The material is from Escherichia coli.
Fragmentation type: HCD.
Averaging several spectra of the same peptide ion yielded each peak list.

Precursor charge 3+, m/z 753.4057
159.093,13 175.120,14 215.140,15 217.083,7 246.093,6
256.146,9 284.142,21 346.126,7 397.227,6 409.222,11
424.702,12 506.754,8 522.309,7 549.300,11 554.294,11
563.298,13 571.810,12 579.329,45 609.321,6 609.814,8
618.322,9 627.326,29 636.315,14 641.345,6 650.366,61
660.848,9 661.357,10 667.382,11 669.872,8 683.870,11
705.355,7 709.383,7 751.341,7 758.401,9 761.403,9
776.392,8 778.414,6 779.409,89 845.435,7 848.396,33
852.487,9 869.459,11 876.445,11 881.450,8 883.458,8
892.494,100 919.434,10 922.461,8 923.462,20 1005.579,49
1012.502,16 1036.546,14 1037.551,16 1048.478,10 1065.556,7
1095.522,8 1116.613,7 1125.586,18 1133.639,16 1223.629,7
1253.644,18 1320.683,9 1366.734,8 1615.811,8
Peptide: Q(-17.03)AKKDLSEELQILEAGLFSR (0.99)
PTMs: cyclisation to pyroglutamate on Q1
Share of listed intensity explained: 59%
Protein's organism: Escherichia coli
Order not shown by the fragments: Q1-D5, S7-E8, F18-S19
What each peak is:
159.093,13 [none] 175.120,14 [y1] 215.140,15 [none] 217.083,7 [internal-SE] 246.093,6 [none]
256.146,9 [none] 284.142,21 [none] 346.126,7 [internal-SEE] 397.227,6 [none] 409.222,11 [y3]
424.702,12 [none] 506.754,8 [b9++] 522.309,7 [y4] 549.300,11 [none] 554.294,11 [b5]
563.298,13 [b10++] 571.810,12 [none] 579.329,45 [y5] 609.321,6 [none] 609.814,8 [none]
618.322,9 [b11-H2O++] 627.326,29 [b11++] 636.315,14 [none] 641.345,6 [none] 650.366,61 [y6]
660.848,9 [none] 661.357,10 [none] 667.382,11 [b6] 669.872,8 [none] 683.870,11 [b12++]
705.355,7 [none] 709.383,7 [none] 751.341,7 [none] 758.401,9 [none] 761.403,9 [y7-H2O]
776.392,8 [none] 778.414,6 [none] 779.409,89 [y7] 845.435,7 [none] 848.396,33 [none]
852.487,9 [none] 869.459,11 [none] 876.445,11 [none] 881.450,8 [none] 883.458,8 [b8]
892.494,100 [y8] 919.434,10 [none] 922.461,8 [none] 923.462,20 [none] 1005.579,49 [y9]
1012.502,16 [b9] 1036.546,14 [none] 1037.551,16 [none] 1048.478,10 [none] 1065.556,7 [none]
1095.522,8 [none] 1116.613,7 [y10-NH3] 1125.586,18 [b10] 1133.639,16 [y10] 1223.629,7 [none]
1253.644,18 [b11] 1320.683,9 [none] 1366.734,8 [b12] 1615.811,8 [none]